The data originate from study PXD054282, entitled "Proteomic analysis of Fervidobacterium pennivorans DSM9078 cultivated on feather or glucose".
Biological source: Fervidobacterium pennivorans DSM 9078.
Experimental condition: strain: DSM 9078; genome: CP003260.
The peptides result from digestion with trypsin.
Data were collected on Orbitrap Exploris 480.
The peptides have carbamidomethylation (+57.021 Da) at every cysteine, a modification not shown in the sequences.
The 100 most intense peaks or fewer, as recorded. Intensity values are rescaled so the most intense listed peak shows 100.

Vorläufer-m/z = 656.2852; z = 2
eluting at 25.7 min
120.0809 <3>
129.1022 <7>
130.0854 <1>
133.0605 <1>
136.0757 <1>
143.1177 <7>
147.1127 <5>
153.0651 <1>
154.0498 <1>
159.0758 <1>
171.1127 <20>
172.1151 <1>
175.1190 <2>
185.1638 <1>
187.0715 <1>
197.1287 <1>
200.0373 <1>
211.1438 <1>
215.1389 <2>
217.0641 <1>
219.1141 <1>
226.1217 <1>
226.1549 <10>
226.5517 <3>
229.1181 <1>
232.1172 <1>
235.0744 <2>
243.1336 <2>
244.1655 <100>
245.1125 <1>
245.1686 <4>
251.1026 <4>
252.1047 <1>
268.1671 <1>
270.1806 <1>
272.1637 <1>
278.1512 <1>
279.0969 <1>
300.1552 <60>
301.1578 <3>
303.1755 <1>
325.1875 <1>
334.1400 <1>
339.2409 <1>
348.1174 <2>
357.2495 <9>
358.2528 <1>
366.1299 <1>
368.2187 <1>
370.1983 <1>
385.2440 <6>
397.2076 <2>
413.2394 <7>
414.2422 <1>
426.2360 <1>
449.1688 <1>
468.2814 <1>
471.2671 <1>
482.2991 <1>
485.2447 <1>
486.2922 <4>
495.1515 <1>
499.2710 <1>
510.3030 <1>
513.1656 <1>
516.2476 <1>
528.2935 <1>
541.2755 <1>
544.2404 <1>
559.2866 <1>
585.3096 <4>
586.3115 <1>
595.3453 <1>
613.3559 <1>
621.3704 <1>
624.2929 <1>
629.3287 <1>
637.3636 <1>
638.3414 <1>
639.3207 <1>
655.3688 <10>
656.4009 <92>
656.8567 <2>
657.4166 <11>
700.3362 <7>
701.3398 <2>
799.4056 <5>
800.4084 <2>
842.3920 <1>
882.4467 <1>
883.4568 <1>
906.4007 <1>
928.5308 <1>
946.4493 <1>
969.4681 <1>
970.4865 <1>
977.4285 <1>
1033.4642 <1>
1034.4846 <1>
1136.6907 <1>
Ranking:
1. DYSM(+15.99)VDGGPAQR: 90%
Molecular formula: C53H82N16O21S; Calculated mass: 1310.5561 Da; Share of listed intensity explained: 9%; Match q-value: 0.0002; Organism: Fervidobacterium pennivorans; Observed mass: 1310.556 Da; Residues whose order the peaks leave open: D1-Y2, P9-A10
What each peak is: y1 = 175.1190, y2 = 303.1755, y4 = 471.2671, y5 = 528.2935, y6 = 585.3096, y7 = 700.3362, y8 = 799.4056, y10 = 1033.4642, b2 = 279.0969, b3 = 366.1299, b4 = 513.1656, y9-CH4SO = 882.4467, y10-CH4SO = 969.4681, b3-H2O = 348.1174, b4-CH4SO = 449.1688, b4-H2O = 495.1515, a2 = 251.1026, imm Y = 136.0757, a2+i = 252.1047, y6+i = 586.3115, y7+i = 701.3398, y8+i = 800.4084, y9-CH4SO+i = 883.4568